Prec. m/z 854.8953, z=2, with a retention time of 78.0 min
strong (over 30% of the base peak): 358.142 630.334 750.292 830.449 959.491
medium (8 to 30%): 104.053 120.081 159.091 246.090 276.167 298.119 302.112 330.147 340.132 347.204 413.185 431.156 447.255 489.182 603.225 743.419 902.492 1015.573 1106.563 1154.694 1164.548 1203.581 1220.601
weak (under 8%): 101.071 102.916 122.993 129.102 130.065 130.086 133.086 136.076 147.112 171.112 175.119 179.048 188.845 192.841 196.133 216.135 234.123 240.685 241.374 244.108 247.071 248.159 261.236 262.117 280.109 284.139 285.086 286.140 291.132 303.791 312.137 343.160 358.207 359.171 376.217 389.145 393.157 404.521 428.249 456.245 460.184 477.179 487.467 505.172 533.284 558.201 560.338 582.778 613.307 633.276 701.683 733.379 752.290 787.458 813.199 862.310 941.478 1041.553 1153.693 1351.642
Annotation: 175.119 -> y1, 276.167 -> y2, 347.204 -> y3, 533.284 -> y4, 630.334 -> y5, 743.419 -> y6, 830.449 -> y7, 959.491 -> y8, 1106.563 -> y9, 1220.601 -> y10, 1351.642 -> y11, 358.142 -> b3, 489.182 -> b4, 603.225 -> b5, 750.292 -> b6, 613.307 -> y5-NH3, 941.478 -> y8-H2O, 1203.581 -> y10-NH3, 340.132 -> b3-H2O, 862.310 -> b7-NH3, 330.147 -> a3, 234.123 -> NF-CO internal, 246.090 -> MN internal, 262.117 -> NF internal, 284.139 -> PW internal, 359.171 -> IMN internal, 393.157 -> MNF internal, 104.053 -> imm(M), 120.081 -> imm(F), 159.091 -> imm(W)
Top candidate: C[+39.9949]TIMNFESLPWATR (prob. 0.70); alternatively another sequence or form (prob. 0.30)
Observed mass: 1707.776 Da

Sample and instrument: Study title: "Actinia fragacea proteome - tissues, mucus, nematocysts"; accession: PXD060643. Sampled organism(s): Actinia fragacea. Sample conditions: material: nematocysts; extract: SDT buffer protein extract, trypsin digest. The proteins underwent trypsin digestion. The measurements were made on Q Exactive HF.